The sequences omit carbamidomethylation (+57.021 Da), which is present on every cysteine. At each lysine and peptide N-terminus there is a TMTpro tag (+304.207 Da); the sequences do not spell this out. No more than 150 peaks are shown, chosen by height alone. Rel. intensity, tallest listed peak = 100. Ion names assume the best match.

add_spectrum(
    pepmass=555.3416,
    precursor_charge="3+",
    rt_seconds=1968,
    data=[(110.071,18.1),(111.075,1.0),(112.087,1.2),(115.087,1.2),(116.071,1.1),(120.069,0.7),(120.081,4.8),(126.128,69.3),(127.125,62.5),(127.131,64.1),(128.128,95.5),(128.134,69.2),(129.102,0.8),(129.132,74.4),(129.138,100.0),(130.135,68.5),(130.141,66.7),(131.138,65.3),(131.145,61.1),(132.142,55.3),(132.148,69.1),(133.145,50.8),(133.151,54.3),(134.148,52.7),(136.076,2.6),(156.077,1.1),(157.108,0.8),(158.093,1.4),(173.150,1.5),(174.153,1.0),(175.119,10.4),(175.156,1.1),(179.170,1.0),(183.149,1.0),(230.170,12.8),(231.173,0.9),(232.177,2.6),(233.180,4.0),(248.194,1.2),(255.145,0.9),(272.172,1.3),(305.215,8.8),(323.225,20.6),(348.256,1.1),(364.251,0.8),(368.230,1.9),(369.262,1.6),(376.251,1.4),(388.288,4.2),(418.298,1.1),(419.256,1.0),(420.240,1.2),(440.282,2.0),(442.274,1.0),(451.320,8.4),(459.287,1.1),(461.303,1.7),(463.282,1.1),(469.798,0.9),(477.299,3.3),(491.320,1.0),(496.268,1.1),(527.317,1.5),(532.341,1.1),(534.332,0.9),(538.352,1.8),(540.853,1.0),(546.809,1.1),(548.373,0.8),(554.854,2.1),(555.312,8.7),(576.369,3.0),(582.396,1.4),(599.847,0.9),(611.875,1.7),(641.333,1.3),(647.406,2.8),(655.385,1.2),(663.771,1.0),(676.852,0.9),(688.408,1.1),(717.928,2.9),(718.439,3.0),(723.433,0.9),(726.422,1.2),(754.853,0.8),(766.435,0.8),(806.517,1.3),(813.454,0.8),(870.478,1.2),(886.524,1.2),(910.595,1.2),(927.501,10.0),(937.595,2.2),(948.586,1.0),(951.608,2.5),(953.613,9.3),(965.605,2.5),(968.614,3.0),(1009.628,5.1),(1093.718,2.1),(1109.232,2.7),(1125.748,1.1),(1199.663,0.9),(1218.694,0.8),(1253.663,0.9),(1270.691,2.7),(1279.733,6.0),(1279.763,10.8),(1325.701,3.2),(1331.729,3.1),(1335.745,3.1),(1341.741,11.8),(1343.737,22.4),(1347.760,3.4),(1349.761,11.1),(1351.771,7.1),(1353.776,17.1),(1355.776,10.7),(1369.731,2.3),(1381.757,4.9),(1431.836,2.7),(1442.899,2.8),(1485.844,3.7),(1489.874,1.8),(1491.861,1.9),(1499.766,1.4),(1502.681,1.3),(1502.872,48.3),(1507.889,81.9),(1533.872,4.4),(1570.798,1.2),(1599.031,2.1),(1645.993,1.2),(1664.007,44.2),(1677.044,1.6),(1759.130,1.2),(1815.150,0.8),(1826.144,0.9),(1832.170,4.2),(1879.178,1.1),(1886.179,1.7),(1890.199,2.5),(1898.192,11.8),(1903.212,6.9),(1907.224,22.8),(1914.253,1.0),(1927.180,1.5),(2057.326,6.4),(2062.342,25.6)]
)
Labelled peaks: 112.087 -> imm R-NH3, 126.128 -> reporter ion, 127.125 -> reporter ion, 127.131 -> reporter ion, 128.128 -> reporter ion, 128.134 -> reporter ion, 129.132 -> reporter ion, 129.138 -> reporter ion, 130.135 -> reporter ion, 130.141 -> reporter ion, 131.138 -> reporter ion, 131.145 -> reporter ion, 132.142 -> reporter ion, 132.148 -> reporter ion, 133.145 -> reporter ion, 133.151 -> reporter ion, 134.148 -> reporter ion, 157.108 -> y1-H2O, 158.093 -> y1-NH3, 175.119 -> y1, 305.215 -> intact tag, 368.230 -> y3-NH3, 369.262 -> b1++, 442.274 -> y4, 469.798 -> b4++, 611.875 -> b8++, 655.385 -> y7, 726.422 -> y8, 813.454 -> y9, 870.478 -> y10, 927.501 -> y11, 1009.628 -> b5, 1279.763 -> b9, 1664.007 -> parent
Suggested sequence: KGGSAVGGGPLR (0.90)
Modified residues: only the fixed ones | Molecular formula: C60[13C]14H128N18[15N]4O20 | Theoretical neutral mass: 1663.0026 Da | Precursor mass error: +0.2 ppm | Explained intensity: 69% | Cleavages seen: 8 of 11 | From protein: Synaptotagmin-3 (Syt3, P40748) | Protein positions: 87-98

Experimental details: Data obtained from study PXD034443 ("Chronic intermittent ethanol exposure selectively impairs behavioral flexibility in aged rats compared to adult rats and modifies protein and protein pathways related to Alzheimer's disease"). The specimen is from Rattus norvegicus. Sample details: material: hippocampus; time: young adult (8 weeks old at start); tmt mix: ethanol gavage and water gavage rats; fraction: 14. For digestion, trypsin was used. Tandem mass spectra were obtained on Q Exactive HF.